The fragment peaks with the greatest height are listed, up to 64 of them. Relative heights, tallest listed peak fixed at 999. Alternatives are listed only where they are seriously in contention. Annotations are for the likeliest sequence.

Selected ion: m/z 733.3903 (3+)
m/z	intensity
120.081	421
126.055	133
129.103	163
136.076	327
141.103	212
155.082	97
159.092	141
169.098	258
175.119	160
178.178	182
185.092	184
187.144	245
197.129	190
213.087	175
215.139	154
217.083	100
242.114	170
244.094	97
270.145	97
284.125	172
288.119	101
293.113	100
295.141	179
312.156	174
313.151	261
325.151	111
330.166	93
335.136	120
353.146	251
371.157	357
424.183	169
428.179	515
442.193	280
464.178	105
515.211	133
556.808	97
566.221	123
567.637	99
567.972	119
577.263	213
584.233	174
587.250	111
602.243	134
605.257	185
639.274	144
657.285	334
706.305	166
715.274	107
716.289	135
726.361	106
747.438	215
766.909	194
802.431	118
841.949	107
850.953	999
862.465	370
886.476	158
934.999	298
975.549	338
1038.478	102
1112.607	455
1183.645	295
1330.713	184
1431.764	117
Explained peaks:
* 175.119 = y1+ +R
* 747.438 = y7+
* 862.465 = y8+ +D
* 975.549 = y9+ +L
* 1112.607 = y10+ +H
* 556.808 = y10++
* 1183.645 = y11+ +A
* 1330.713 = y12+ +F
* 1431.764 = y13+ +T
* 766.909 = y14++ +T
* 802.431 = y15++ +A
* 850.953 = y16++ +P
* 886.476 = y17++ +A
* 934.999 = y18++ +P
* 215.139 = b2+ +LT
* 330.166 = b3+ +D
* 726.361 = b14++
* 841.949 = y16-H2O++
* 197.129 = b2-H2O+
* 312.156 = b3-H2O+
* 187.144 = a2+
* 141.103 = int(PA-CO)
* 169.098 = int(PA)
* 185.092 = int(DP-CO)
* 213.087 = int(DP)
* 217.083 = int(TD)
* 270.145 = int(PAT)
* 284.125 = int(DPA)
* 288.119 = int(DAT)
* 120.081 = imm. F
Shortlist:
* LTDPAPATTFAHLDATTVLSR: 99%
Modifications: none
Calculated monoisotopic mass: 2197.1379 Da
Mass error: +5.1 ppm
Share of listed intensity explained: 53%
Bond coverage: 14 of 20
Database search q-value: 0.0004
Order not fixed by the main ion series: L1-T2, A15-S20

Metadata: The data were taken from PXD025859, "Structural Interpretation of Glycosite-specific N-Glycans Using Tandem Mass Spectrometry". Recorded for this sample: organism: Mus musculus; material: brain; treatment: sialidase. Enzyme: trypsin. The instrument in this experiment was Orbitrap Fusion Lumos; ions were fragmented by HCD.